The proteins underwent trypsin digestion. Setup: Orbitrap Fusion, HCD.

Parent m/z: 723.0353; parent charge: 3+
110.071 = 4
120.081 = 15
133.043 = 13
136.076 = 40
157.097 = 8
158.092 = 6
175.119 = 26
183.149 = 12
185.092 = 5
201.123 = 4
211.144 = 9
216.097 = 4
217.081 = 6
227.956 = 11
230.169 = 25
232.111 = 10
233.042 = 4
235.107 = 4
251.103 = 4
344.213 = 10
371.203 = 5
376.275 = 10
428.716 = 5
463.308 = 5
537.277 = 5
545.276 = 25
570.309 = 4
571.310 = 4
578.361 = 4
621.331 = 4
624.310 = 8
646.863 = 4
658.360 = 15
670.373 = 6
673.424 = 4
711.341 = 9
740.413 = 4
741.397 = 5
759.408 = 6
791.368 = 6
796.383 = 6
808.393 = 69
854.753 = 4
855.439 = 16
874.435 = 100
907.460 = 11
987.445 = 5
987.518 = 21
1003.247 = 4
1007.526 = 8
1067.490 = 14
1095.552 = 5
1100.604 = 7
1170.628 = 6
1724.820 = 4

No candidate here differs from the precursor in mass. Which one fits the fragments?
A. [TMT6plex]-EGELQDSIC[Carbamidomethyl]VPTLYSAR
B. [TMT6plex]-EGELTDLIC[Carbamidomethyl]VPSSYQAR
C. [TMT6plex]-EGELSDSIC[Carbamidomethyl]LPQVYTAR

Candidate B.

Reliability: confident
Marked peaks: 175.119 y(1); 537.277 y(4); 624.310 y(5); 711.341 y(6); 808.393 y(7); 907.460 y(8); 1067.490 y(9); 545.276 b(3); 658.360 b(4); 759.408 b(5); 874.435 b(6); 987.518 b(7); 1100.604 b(8); 158.092 y(1)-NH3; 791.368 y(7)-NH3; 741.397 b(5)-H2O; 157.097 int. PS-CO; 185.092 int. PS; 217.081 int. TD; 251.103 int. SY; 133.043 imm C(cam); 136.076 imm Y; 230.169 intact tag